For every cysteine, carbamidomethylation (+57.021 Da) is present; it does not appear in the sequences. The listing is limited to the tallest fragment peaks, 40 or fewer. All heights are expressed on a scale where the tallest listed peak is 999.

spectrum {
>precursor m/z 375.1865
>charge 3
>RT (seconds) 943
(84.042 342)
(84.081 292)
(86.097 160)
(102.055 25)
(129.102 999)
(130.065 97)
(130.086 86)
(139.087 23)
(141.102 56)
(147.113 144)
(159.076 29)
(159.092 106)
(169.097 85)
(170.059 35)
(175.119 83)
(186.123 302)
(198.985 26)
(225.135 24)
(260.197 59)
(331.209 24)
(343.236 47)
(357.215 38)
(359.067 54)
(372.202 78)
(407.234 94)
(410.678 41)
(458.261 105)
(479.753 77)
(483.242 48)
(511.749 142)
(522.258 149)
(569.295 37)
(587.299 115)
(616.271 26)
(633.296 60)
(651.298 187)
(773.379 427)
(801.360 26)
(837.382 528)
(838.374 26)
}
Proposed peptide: TGKWEDM(+15.99)LK (99%)
Molecular formula: C49H78N12O16S; Theoretical neutral mass: 1122.5379 Da; Backbone bonds with an ion: 8 of 8; Measured neutral mass: 1122.538 Da
Peak annotations: 147.113 [y1] | 260.197 [y2] | 407.234 [y3] | 522.258 [y4] | 651.298 [y5] | 837.382 [y6] | 483.242 [y7 2+] | 511.749 [y8 2+] | 159.076 [b2] | 129.102 [y1-H2O] | 130.086 [y1-NH3] | 343.236 [y3-CH4SO] | 458.261 [y4-CH4SO] | 587.299 [y5-CH4SO] | 633.296 [y5-H2O] | 773.379 [y6-CH4SO] | 410.678 [y6-NH3 2+] | 479.753 [y8-CH4SO 2+] | 372.202 [internal-GKW] | 84.081 [imm. K-NH3] | 86.097 [imm. L/I] | 102.055 [imm. E] | 159.092 [imm. W]

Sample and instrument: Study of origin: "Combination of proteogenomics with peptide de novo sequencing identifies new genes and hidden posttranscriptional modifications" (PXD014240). Species sampled: Sordaria macrospora. Recorded for this sample: strain: R19027 (wild type); genotype: wild type; genome: PRJNA391581; material: mycelium; time: 7 days; medium: BMM liquid medium; method: trypsin digestion, pH 8. Proteins were digested with trypsin.